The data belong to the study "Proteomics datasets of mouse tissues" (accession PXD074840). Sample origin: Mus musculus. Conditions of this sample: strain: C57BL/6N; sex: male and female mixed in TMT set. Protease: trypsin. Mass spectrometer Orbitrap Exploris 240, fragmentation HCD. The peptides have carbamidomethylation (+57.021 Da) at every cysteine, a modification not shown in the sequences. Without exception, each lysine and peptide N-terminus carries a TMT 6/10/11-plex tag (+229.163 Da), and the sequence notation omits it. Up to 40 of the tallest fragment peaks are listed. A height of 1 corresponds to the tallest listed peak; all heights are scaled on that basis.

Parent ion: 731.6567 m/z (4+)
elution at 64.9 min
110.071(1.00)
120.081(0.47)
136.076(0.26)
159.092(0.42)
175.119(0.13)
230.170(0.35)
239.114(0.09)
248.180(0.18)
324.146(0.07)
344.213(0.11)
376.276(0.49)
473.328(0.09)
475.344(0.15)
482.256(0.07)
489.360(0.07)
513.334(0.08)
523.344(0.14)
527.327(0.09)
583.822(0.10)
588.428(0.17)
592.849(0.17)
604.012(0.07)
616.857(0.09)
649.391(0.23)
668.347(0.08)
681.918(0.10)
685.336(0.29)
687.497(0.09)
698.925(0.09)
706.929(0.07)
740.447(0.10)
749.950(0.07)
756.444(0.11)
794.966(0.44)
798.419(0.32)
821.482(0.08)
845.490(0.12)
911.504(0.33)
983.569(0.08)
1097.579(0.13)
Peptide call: NPEDLIWHTPEGISIKPLYSR (confidence 90%)
PTMs: only the fixed ones
Elemental formula: C129[13C]8H213N31[15N]2O37
Error: -1.1 ppm
Share of listed intensity explained: 56%
Species: Mus musculus
Measured neutral mass: 2922.598 Da
Order not fixed by the main ion series: P2-D4, P10-E11, G12-S20
Labelled peaks: 110.071 [imm H], 136.076 [imm Y], 159.092 [imm W], 175.119 [y1], 230.170 [intact tag], 239.114 [int(HT)], 324.146 [int(WH)], 344.213 [b1], 668.347 [b9++], 681.918 [y10++], 685.336 [b4], 794.966 [y12++], 798.419 [b5], 845.490 [y13++], 911.504 [b6], 1097.579 [b7]